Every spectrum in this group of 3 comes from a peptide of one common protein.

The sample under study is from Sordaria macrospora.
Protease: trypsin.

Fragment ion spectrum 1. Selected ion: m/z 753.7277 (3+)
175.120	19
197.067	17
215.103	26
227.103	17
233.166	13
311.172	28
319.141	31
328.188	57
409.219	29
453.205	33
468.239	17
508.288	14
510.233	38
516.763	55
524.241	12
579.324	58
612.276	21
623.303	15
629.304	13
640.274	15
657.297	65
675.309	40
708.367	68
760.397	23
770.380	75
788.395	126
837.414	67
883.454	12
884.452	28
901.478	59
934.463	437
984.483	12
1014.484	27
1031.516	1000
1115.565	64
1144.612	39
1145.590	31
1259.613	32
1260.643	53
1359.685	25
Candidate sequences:
- EAGVNGFIIVDLPPEEAVSFR | 0.99
Identified fragments: y1 175.120 | internal VD 215.103 | internal PE 227.103 | internal NGF 319.141 | internal IVD 328.188 | y3 409.219 | b5-H2O 453.205 | y4 508.288 | b6-H2O 510.233 | y5 579.324 | internal PPEEAV 623.303 | b7-H2O 657.297 | b7 675.309 | y6 708.367 | a8 760.397 | b8-H2O 770.380 | b8 788.395 | y7 837.414 | b9-NH3 884.452 | b9 901.478 | y8 934.463 | y9-NH3 1014.484 | y9 1031.516 | b11 1115.565 | y10 1144.612 | y11 1259.613

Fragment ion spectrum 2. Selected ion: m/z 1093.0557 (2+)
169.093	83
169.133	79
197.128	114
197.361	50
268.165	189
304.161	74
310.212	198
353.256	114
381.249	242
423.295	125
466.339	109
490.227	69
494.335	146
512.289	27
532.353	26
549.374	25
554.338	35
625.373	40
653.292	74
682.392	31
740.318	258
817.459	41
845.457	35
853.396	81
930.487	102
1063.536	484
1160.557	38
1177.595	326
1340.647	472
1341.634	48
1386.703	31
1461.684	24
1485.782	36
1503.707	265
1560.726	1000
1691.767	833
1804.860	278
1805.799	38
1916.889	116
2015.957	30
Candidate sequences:
- APVLLMGYYNPLLSYGEER | 0.99
Identified fragments: internal PV-CO 169.133 | internal PV 197.128 | b3 268.165 | y2 304.161 | internal PVL 310.212 | a4 353.256 | b4 381.249 | internal PVLL 423.295 | a5 466.339 | y4 490.227 | b5 494.335 | internal PVLLM 554.338 | b6 625.373 | y5 653.292 | b7 682.392 | y6 740.318 | a8 817.459 | b8 845.457 | y7 853.396 | y9 1063.536 | y10-NH3 1160.557 | y10 1177.595 | y11 1340.647 | y12 1503.707 | y13 1560.726 | y14 1691.767 | y15 1804.860

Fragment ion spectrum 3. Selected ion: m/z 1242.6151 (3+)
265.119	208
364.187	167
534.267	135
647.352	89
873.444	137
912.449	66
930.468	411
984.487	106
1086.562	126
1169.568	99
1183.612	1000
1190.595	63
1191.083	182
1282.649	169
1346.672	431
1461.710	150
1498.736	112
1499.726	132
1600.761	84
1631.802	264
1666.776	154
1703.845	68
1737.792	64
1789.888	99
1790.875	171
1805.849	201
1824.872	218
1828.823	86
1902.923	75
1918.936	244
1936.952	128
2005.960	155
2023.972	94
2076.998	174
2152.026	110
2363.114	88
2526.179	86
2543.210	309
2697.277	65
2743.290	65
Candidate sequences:
- TYVLQNQHGQITDTHSISAGLDYPGVGPELSNWK | 0.99
Identified fragments: b2 265.119 | b3 364.187 | y4 534.267 | y5 647.352 | y7 873.444 | b16++ 912.449 | y8 930.468 | b8 984.487 | y10 1086.562 | b10 1169.568 | y11 1183.612 | b22++ 1190.595 | b11 1282.649 | y12 1346.672 | y13 1461.710 | b13 1498.736 | y15 1631.802 | y17 1789.888 | b16-H2O 1805.849 | b17-H2O 1918.936 | b17 1936.952 | b18-H2O 2005.960 | b18 2023.972 | b19-H2O 2076.998 | b20 2152.026 | b22-NH3 2363.114 | b23-NH3 2526.179 | b23 2543.210 | b25 2697.277

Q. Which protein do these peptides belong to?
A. Tryptophan synthase (SMACR_08139, A0A8S8ZDN7).

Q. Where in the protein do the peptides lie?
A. APVLLMGYYNPLLSYGEER (95-113), EAGVNGFIIVDLPPEEAVSFR (120-140), TYVLQNQHGQITDTHSISAGLDYPGVGPELSNWK (589-622).

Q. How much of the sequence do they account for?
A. Together they cover 74 out of 708 residues (10%).